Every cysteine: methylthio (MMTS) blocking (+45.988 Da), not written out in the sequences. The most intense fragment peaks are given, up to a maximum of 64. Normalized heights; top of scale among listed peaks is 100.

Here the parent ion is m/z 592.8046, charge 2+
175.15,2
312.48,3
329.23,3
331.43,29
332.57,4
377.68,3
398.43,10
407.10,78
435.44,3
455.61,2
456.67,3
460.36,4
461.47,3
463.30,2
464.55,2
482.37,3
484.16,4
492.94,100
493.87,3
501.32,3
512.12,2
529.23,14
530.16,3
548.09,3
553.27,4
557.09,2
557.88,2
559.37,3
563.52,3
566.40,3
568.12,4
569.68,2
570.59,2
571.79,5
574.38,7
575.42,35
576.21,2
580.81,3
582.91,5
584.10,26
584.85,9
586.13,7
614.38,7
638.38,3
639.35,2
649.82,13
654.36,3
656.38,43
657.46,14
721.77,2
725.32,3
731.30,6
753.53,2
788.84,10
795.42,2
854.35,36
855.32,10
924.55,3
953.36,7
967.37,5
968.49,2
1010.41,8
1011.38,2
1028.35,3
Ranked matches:
- AEGDRPVEVGR (almost certain)
Modifications: none | Chemical formula: C48H81N17O18 | Monoisotopic mass: 1183.5945 Da | Mass error: +0.1 ppm | Cleavages seen: 8 of 10 | Source protein: Cyclic nucleotide-binding domain-containing protein (BEMITA_LOCUS7585, A0A9P0G259) | Position in protein: 298-308 | Taxon: Bemisia tabaci | Precursor neutral mass: 1183.595 Da | Order taken from the database: A1-E2, G3-D4
Peak labels: 175.15 [y1], 331.43 [y3], 407.10 [y7 2+], 460.36 [y4], 492.94 [y9 2+], 512.12 [b5-NH3], 529.23 [b5], 530.16 [b5 13C], 559.37 [y5], 584.10 [prec-H2O 2+], 638.38 [y6-H2O], 656.38 [y6], 657.46 [y6 13C], 725.32 [b7], 795.42 [y7-NH3], 854.35 [b8], 855.32 [b8 13C], 953.36 [b9], 1010.41 [b10], 1011.38 [b10 13C]

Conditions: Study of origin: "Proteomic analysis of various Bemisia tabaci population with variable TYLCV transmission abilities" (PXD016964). Organism(s): Bemisia tabaci. Experimental condition: material: whole adult insects; medium: cotton seedlings. Proteolysis: trypsin. MS/MS acquired on LTQ Orbitrap Velos. MS2 resolution: low (0.5 m/z tolerance).